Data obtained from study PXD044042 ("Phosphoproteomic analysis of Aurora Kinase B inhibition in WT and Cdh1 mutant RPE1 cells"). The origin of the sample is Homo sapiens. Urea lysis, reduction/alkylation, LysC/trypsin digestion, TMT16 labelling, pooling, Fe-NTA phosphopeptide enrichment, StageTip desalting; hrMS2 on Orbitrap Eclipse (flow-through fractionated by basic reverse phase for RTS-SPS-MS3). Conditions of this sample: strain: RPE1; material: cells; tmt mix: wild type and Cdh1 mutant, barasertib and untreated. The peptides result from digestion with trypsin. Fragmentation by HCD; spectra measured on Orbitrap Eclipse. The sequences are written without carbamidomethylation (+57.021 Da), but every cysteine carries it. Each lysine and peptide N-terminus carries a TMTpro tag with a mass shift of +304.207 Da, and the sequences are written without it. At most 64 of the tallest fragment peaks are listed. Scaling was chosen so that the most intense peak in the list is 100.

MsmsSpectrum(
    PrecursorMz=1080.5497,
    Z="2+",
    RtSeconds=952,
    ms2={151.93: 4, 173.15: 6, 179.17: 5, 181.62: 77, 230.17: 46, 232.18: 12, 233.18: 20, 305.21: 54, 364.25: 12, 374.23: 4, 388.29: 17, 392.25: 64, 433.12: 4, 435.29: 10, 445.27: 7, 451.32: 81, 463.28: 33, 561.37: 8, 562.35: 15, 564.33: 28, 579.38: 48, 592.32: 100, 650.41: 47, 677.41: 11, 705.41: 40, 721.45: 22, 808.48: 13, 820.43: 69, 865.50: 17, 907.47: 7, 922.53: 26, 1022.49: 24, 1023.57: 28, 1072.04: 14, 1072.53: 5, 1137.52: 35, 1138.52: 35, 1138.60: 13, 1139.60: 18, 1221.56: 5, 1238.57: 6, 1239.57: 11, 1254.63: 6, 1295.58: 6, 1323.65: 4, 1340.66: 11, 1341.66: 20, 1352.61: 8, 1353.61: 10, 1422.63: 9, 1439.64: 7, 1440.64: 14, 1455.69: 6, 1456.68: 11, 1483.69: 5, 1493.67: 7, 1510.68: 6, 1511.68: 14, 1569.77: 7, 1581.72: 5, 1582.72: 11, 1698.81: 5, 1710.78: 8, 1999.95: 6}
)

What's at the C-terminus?
K (lysine).

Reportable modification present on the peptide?
The answer is no.

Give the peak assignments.
y1 (451.32), y2 (579.38), y3 (650.41), y4 (721.45), y5 (808.48), y6 (865.50), y7 (922.53), y8 (1023.57), y9 (1138.60), y11 (1340.66), y12 (1455.69), b1 (392.25), b2 (463.28), b3 (592.32), b4 (705.41), b5 (820.43), b6 (907.47), b7 (1022.49), b8 (1137.52), b9 (1238.57), b10 (1295.58), b11 (1352.61), b12 (1439.64), b13 (1510.68), b14 (1581.72), y2-H2O (561.37), y2-NH3 (562.35), b2-H2O (445.27), a1 (364.25), a2 (435.29), a3 (564.33), a4 (677.41), parent-NH3++ (1072.04), int DSDD (433.12), cleaved tag (305.21), b8 iso1 (1138.52), y9 iso1 (1139.60), b11 iso1 (1353.61)

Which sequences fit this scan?
SAEIDSDDTGGSAAQK
Match probability: 0.99

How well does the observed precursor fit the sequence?
The theoretical value, m/z 1080.5492, yields a relative error of +0.4 ppm.

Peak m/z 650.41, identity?
The ion y3 gives the peak at m/z 650.41; it corresponds to the last 3 residues (AQK), charge 1+.

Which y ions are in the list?
y1, y2, y3, y4, y5, y6, y7, y8, y9, y11 and y12.

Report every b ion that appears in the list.
b1, b2, b3, b4, b5, b6, b7, b8, b9, b10, b11, b12, b13 and b14.